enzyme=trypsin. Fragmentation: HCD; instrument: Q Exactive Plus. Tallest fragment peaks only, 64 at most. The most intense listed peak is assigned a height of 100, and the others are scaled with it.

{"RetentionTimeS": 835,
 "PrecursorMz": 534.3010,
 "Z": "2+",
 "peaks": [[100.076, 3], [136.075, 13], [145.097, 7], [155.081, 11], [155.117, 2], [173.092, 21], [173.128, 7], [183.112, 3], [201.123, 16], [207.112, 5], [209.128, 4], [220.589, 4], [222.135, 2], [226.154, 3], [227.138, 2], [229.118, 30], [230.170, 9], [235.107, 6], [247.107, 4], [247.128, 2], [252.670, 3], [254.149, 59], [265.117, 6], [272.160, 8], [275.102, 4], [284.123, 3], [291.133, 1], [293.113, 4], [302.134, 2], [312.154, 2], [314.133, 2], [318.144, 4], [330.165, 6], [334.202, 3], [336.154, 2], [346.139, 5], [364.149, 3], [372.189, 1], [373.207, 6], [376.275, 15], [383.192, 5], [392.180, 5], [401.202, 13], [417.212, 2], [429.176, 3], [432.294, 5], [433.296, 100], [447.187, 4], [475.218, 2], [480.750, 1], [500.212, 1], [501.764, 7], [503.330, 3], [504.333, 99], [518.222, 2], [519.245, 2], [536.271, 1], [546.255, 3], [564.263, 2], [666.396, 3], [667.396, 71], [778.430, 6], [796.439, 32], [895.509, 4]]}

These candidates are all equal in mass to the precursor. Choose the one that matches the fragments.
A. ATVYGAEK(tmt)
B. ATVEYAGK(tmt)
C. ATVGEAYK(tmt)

Option B, ATVEYAGK(tmt). Count the b and y ions that match: 5 for A, 11 for B and 5 for C.

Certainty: very strong, 99%
Matched peaks: [(376.275, "y1"), (433.296, "y2"), (504.333, "y3"), (667.396, "y4"), (334.202, "y4(2+)"), (796.439, "y5"), (895.509, "y6"), (173.092, "b2"), (272.160, "b3"), (401.202, "b4"), (564.263, "b5"), (778.430, "y5-H2O"), (155.081, "b2-H2O"), (254.149, "b3-H2O"), (383.192, "b4-H2O"), (546.255, "b5-H2O"), (145.097, "a2"), (373.207, "a4"), (536.271, "a5"), (173.128, "internal TV-CO"), (183.112, "internal TV-H2O"), (201.123, "internal TV"), (207.112, "internal YA-CO"), (229.118, "internal VE"), (235.107, "internal YA"), (265.117, "internal EY-CO"), (275.102, "internal EY-H2O"), (293.113, "internal EY"), (312.154, "internal TVE-H2O"), (330.165, "internal TVE"), (346.139, "internal EYA-H2O"), (364.149, "internal EYA"), (392.180, "internal VEY"), (136.075, "immonium Y"), (230.170, "whole tag")]